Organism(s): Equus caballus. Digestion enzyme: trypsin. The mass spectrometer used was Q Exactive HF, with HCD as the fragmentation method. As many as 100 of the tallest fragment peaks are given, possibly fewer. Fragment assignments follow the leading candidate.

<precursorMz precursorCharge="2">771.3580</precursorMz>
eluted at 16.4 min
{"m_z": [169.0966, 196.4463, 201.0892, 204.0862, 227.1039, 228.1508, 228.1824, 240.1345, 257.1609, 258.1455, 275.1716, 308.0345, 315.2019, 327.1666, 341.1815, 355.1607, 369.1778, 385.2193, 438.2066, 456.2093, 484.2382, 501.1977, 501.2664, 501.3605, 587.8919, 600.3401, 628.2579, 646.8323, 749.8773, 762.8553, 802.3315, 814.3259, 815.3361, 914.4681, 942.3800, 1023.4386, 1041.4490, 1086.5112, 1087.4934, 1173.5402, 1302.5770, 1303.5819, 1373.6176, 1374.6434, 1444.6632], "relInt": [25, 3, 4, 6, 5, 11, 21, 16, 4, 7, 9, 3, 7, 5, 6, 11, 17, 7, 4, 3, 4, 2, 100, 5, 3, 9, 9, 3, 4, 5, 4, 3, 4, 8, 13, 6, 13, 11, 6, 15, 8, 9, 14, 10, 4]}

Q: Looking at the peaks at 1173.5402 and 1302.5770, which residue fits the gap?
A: Gap: 129.0368 | Match: glutamate (E) | Residue mass: 129.0426

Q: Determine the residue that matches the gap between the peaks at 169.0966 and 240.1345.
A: Difference 71.0379, in line with alanine (A) (residue mass 71.0371).

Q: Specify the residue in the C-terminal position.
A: Lysine, written K.

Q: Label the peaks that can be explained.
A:
| m/z | ion |
|---|---|
| 275.1716 | y2 |
| 501.2664 | y4 |
| 600.3401 | y5 |
| 914.4681 | y8 |
| 1086.5112 | y10 |
| 1173.5402 | y11 |
| 1302.5770 | y12 |
| 1373.6176 | y13 |
| 1444.6632 | y14 |
| 169.0966 | b2 |
| 240.1345 | b3 |
| 369.1778 | b4 |
| 456.2093 | b5 |
| 628.2579 | b7 |
| 814.3259 | b9 |
| 942.3800 | b10 |
| 1041.4490 | b11 |
| 257.1609 | y2-H2O |
| 258.1455 | y2-NH3 |
| 484.2382 | y4-NH3 |
| 1023.4386 | b11-H2O |
| 341.1815 | a4 |
| 201.0892 | internal AE |
| 227.1039 | internal PE |
| 355.1607 | internal PEQ |
| 1303.5819 | y12 iso1 |

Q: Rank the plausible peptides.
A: PAAESGDGEQVPEQK, 99%